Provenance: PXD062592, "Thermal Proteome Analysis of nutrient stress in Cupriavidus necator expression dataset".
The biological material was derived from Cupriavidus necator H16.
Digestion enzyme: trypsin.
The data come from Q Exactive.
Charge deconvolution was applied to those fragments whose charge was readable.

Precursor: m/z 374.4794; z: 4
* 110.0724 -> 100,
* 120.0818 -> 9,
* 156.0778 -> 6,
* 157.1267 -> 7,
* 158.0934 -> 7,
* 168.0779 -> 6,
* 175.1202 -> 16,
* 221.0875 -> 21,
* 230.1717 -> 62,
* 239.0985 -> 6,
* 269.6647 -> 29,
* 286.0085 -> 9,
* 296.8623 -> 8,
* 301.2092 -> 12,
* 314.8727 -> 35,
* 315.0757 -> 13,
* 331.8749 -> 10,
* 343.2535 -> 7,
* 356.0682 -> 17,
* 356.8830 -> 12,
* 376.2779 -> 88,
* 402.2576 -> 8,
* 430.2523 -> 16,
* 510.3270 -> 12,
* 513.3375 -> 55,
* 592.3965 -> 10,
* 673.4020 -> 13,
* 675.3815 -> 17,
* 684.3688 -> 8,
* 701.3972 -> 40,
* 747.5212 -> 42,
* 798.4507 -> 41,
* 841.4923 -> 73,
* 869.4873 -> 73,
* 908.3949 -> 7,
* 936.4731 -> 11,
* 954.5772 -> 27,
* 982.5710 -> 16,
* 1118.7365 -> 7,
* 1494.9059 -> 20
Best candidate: [TMT6plex]-RWEPAIHK[TMT6plex]
Estimated confidence: 99%
Monoisotopic mass: 1493.8873 Da | Mass error: +0.8 ppm | Matched intensity: 63% | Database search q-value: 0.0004 | From protein: Oligoribonuclease (orn, Q0K883) | Neutral mass: 1493.888 Da | Order taken from the database: R1-E3
Peak identities: immonium H (110.07) | intact tag (230.17) | y1 (376.28) | y2 (513.34) | a3 (673.40) | b3-NH3 (684.37) | b3 (701.40) | b4 (798.45) | a5 (841.49) | b5 (869.49) | a6 (954.58) | b6 (982.57) | prec (1494.91)